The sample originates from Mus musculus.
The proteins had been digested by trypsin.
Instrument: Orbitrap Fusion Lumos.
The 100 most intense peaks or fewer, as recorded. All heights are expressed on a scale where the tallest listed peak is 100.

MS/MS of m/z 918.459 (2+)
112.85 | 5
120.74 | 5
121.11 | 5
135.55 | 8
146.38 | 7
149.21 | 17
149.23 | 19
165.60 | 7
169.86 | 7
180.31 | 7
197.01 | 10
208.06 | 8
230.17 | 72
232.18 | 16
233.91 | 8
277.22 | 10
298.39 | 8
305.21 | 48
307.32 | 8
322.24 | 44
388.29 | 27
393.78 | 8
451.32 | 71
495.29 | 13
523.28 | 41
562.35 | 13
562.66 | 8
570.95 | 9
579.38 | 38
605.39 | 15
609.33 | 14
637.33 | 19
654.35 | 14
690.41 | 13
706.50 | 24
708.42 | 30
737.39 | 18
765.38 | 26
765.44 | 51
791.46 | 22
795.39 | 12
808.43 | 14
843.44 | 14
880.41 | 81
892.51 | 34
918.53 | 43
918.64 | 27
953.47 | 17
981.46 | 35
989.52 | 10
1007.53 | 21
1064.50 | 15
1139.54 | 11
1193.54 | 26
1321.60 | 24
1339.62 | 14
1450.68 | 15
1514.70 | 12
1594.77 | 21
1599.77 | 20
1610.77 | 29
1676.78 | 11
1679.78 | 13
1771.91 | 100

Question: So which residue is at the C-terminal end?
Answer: K, that is, lysine.

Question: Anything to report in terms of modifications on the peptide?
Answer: Yes, the peptide carries a TMTpro tag on the N-terminus, dioxidation on W1, oxidation on M6 and a TMTpro tag on K9.

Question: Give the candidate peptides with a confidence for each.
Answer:
1. [TMTpro]-W[Dioxidation]NQDTM[Oxidation]EQK[TMTpro]: 0.90

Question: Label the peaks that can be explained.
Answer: [(451.32, "y_1"), (579.38, "y_2"), (708.42, "y_3"), (523.28, "b_1"), (637.33, "b_2"), (765.38, "b_3"), (880.41, "b_4"), (981.46, "b_5"), (562.35, "y_2-NH3"), (690.41, "y_3-H2O"), (791.46, "y_4-CH4SO"), (892.51, "y_5-CH4SO"), (1007.53, "y_6-CH4SO"), (1064.50, "b_6-CH4SO"), (1193.54, "b_7-CH4SO"), (1321.60, "b_8-CH4SO"), (495.29, "a_1"), (609.33, "a_2"), (737.39, "a_3"), (953.47, "a_5"), (305.21, "cleaved tag")]

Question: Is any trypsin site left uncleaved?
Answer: No.

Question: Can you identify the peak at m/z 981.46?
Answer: Ion b_5 is the peak at m/z 981.46: the first 5 residues (WNQDT), charge 1+.

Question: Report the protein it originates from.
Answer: Splicing factor 1 (Sf1, Q64213), residues 22 to 30.

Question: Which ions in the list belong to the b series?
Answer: b1, b2, b3, b4 and b5.